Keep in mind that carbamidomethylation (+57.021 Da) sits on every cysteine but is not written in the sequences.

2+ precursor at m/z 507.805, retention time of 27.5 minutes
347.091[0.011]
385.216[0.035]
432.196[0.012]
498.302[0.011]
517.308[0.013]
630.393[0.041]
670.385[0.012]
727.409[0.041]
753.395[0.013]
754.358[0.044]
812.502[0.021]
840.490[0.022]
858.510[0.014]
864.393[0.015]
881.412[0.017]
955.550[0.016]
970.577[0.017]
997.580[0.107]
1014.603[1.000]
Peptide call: RLDITAGLR, 90%
Calculated mass: 1013.5982 Da
Intensity explained: 83%
Bond coverage: 6 of 8
Measured neutral mass: 1013.595 Da
Fragment assignments:
385.216	b3+
498.302	b4+
517.308	y5+
630.393	y6+
670.385	b6+
727.409	b7+
812.502	a8+
840.490	b8+
858.510	y8+
1014.603	parent+

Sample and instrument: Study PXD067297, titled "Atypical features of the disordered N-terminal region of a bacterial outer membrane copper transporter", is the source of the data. Sample source (organism): Caulobacter vibrioides NA1000. Caulobacter vibrioides strains with mutated or truncated PcoB (outer membrane copper transporter) and PcoA were compared by proteomics of periplasmic/outer membrane fractions. The study asks how the PcoB N-terminal domain affects PcoA and PcoB abundance and stability. Sample details: strain: NA1000; medium: PYE. Digestion was done with trypsin. The experiment used timsTOF Pro as its mass spectrometer.